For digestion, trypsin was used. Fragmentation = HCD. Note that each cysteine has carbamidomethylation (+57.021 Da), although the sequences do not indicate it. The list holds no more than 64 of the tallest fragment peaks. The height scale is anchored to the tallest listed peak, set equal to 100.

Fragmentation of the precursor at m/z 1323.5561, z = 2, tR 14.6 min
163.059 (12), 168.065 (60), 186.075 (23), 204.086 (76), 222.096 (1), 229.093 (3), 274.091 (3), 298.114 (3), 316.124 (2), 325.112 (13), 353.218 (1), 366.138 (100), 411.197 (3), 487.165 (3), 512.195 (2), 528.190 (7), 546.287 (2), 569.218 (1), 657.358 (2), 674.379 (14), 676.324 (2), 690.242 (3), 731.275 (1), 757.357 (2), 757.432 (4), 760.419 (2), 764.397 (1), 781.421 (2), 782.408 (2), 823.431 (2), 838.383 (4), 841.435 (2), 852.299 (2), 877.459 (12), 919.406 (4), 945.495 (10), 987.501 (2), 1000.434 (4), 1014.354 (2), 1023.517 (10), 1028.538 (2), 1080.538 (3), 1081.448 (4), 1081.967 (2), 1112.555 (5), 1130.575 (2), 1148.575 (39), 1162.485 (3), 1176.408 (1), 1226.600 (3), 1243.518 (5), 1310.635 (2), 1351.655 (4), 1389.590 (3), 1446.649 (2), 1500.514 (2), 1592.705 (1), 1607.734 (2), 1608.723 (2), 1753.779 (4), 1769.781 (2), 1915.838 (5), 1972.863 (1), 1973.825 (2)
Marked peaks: no assignments
Hits: no peptide assigned